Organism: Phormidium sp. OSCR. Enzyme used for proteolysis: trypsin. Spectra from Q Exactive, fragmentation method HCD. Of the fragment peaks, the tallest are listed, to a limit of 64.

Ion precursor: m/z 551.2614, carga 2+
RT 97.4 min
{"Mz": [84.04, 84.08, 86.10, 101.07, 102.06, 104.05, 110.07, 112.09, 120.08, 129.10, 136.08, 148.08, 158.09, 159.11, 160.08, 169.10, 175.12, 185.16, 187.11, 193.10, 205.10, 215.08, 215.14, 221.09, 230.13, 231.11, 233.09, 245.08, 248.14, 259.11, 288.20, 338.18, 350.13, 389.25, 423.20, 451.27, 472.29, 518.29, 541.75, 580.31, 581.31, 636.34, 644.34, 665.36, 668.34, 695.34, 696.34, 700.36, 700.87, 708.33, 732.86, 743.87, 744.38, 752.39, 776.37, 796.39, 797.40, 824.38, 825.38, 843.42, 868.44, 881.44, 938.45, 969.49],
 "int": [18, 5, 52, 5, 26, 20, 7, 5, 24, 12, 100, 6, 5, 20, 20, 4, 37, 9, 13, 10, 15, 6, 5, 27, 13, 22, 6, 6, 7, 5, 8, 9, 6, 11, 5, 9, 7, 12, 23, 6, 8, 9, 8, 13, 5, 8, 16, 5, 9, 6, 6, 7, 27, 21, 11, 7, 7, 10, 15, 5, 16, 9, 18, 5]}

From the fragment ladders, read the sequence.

With m/z 551.2614 and charge 2+, the precursor has a neutral mass of 1100.508 Da.

Reading the y ions from the C-terminus, with water plus a proton (19.018) as the start:
y1 175.12: +156.10 = R
y2 288.20: +113.08 = L/I
y3 389.25: +101.05 = T
y4 518.29: +129.04 = E
y5 665.36: +147.07 = F
y6 752.39: +87.03 = S
y7 881.44: +129.05 = E
y8 938.45: +57.01 = G
From: last y ion; to: whole peptide (MH+); difference: 163.07 = Y

b ladder (N-terminus first), start = proton (1.007):
b2 221.09: +220.08 = tentatively G + Y, order unknown
b3 350.13: +129.04 = E

The assignment is YGESFETLR, and calculation gives its mass as 1100.514 Da. Caveat: nothing in these steps tells L from I.

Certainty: high, 90%
Fragment ions:
84.04  immonium E-H2O
86.10  immonium L/I
102.06  immonium E
112.09  immonium R-NH3
120.08  immonium F
136.08  immonium Y
158.09  y1-NH3
175.12  y1
193.10  a2
215.14  internal TL
221.09  b2
288.20  y2
350.13  b3
389.25  y3
518.29  y4
665.36  y5
752.39  y6
881.44  y7
938.45  y8